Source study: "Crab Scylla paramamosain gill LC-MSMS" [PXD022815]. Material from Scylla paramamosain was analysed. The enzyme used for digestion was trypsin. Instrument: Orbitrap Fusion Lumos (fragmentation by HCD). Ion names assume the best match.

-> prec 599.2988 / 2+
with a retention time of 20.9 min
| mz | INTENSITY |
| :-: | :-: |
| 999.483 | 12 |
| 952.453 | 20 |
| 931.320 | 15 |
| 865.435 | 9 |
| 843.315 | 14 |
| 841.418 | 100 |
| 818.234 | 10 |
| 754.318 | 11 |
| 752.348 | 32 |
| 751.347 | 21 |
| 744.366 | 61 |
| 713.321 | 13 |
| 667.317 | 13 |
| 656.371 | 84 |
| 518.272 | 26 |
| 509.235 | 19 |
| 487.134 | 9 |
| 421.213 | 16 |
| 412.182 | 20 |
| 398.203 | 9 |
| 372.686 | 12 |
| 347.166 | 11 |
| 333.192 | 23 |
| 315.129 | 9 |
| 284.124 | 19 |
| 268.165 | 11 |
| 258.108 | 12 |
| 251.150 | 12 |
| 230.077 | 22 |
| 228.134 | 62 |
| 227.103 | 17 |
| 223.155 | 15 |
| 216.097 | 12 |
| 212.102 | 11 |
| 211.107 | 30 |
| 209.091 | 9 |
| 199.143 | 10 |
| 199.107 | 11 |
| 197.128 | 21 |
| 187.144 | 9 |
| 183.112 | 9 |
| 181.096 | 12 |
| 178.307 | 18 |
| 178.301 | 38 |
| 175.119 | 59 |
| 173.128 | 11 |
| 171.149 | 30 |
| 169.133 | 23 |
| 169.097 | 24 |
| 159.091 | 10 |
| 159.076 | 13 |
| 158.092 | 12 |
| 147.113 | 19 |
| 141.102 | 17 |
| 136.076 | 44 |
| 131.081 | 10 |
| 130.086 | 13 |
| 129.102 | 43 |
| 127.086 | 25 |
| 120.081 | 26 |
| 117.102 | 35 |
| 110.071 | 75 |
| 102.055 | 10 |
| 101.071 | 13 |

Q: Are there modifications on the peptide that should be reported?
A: Nope.

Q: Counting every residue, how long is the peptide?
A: Length: 10 residues.

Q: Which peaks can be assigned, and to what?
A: [(147.113, "y1"), (333.192, "y2"), (518.272, "y4"), (744.366, "y6"), (372.686, "y6^2+"), (841.418, "y7"), (421.213, "y7^2+"), (228.134, "b2"), (129.102, "y1-H2O"), (130.086, "y1-NH3"), (952.453, "y8-H2O"), (211.107, "b2-NH3"), (284.124, "int PEG"), (315.129, "int EGQ"), (412.182, "int PEGQ"), (509.235, "int PPEGQ"), (101.071, "imm Q"), (102.055, "imm E"), (159.091, "imm W")]

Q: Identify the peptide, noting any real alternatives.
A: VQEPPEGQWK
Probability correct: 0.99
Alternatives: none close

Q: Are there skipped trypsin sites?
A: No missed sites.